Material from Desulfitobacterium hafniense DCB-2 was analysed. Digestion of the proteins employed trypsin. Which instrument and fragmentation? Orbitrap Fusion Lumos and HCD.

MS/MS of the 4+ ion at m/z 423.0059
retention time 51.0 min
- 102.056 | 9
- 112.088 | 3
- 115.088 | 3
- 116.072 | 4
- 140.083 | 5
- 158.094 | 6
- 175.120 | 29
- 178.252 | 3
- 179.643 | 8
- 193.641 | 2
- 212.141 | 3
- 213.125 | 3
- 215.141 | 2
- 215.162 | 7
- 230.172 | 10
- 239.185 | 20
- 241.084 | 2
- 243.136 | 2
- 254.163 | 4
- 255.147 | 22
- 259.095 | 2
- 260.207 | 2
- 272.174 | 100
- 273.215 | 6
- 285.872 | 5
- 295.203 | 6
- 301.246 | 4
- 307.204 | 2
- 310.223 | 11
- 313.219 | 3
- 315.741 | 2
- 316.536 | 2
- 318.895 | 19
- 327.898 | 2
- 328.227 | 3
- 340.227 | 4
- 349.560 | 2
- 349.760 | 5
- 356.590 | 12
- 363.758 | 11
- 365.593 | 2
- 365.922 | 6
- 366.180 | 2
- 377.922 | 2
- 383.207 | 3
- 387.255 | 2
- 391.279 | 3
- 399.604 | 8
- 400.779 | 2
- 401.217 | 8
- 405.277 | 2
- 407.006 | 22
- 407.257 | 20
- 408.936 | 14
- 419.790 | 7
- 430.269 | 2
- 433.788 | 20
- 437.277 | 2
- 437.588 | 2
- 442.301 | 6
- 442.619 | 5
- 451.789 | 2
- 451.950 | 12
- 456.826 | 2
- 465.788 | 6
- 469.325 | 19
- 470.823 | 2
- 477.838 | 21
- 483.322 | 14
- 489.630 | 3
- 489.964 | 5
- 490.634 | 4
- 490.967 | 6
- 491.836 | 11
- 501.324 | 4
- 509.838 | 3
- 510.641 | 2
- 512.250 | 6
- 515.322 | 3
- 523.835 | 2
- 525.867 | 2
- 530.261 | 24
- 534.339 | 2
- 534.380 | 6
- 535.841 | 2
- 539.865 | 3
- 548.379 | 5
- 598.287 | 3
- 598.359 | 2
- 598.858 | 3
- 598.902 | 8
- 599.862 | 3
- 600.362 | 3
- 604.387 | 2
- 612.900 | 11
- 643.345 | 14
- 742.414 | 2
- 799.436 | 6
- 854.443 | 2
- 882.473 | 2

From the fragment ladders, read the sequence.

With m/z 423.0059 and charge 4+, the precursor has a neutral mass of 1687.994 Da.

y fragments, read from the C-terminus, starting with one water and one proton (19.018):
y1 175.120: +156.102 = R
y2 272.174: +97.054 = P
y3 401.217: +129.043 = E
y4 530.261: +129.044 = E
y5 643.345: +113.084 = L/I
y6 742.414: +99.069 = V
y7 799.436: +57.022 = G
Delta (MH+ - last y): 889.57 = a stretch that the mass alone does not identify

From these steps alone: {889.57}GVLEEPR. Leu and Ile weigh the same, so both are written L.

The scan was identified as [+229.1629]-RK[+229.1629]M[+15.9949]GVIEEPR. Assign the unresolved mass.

889.57 Da is [+229.1629]-RK[+229.1629]M[+15.9949], whose residues add up to 889.557.
Its calculated mass is 1687.981 Da, and the precursor gives 1687.994.

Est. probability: 0.99
Annotation: 102.056 (imm. E); 112.088 (imm. R-NH3); 158.094 (y1-NH3); 175.120 (y1); 193.641 (b1++); 230.172 (intact tag); 254.163 (y2-H2O); 255.147 (y2-NH3); 272.174 (y2); 316.536 (b4+++); 349.560 (b5+++); 363.758 (b2-NH3++); 383.207 (y3-H2O); 387.255 (b6+++); 401.217 (y3); 407.006 (precursor-CH4SO++++); 407.257 (precursor-CH4SO++++ isotope); 430.269 (b7+++); 437.277 (b3-NH3++); 465.788 (b4-NH3++); 512.250 (y4-H2O); 515.322 (b5-NH3++); 523.835 (b5++); 530.261 (y4); 643.345 (y5); 742.414 (y6); 799.436 (y7); 882.473 (y8-CH4SO)